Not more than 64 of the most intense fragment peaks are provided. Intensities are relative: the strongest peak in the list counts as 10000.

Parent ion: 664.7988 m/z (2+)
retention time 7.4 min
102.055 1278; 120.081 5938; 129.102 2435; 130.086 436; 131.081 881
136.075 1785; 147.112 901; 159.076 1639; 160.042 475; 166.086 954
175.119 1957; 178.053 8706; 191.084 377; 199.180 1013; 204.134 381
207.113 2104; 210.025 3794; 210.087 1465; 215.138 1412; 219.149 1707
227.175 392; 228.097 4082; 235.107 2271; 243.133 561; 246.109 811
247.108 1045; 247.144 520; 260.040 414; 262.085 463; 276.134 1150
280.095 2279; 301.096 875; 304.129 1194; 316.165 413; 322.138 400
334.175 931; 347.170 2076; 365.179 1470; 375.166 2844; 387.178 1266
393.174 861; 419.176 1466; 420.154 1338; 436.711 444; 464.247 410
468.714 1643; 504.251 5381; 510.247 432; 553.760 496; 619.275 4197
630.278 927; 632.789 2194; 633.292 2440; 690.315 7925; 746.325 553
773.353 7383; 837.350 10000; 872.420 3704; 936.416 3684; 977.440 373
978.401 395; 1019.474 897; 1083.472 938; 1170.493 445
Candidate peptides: {"ASSFVM[Oxidation]ADSNQR": "99%"}
Modifications: oxidation on M6; Molecular formula: C53H85N17O21S; Calculated monoisotopic mass: 1327.5827 Da; Precursor mass error: +0.3 ppm; Intensity explained: 64%; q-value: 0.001; Organism: Dictyostelium discoideum; Stretches of unproven order: A1-S2, S9-Q11
Explained peaks: {"175.12": "y1", "504.25": "y4", "619.28": "y5", "690.32": "y6", "837.35": "y7", "419.18": "y7++", "936.42": "y8", "468.71": "y8++", "1083.47": "y9", "159.08": "b2", "246.11": "b3", "393.17": "b4", "773.35": "y7-CH4SO", "387.18": "y7-CH4SO++", "872.42": "y8-CH4SO", "436.71": "y8-CH4SO++", "228.10": "b3-H2O", "375.17": "b4-H2O", "131.08": "a2", "365.18": "a4", "207.11": "internal SF-CO", "219.15": "internal FV-CO", "235.11": "internal SF", "247.11": "internal VM[Oxidation]", "247.14": "internal FV", "304.13": "internal SSF-H2O", "316.17": "internal SFV-H2O", "322.14": "internal SSF", "334.18": "internal SFV", "120.08": "imm F"}

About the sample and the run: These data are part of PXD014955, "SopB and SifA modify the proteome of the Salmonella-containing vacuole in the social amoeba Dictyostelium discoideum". The study covers Dictyostelium discoideum and Salmonella enterica subsp. enterica serovar Typhimurium str. 14028S. Conditions of this sample: fraction: gel slice 6. Proteins were subjected to digestion with trypsin. Note that the data were acquired on Q Exactive with HCD fragmentation.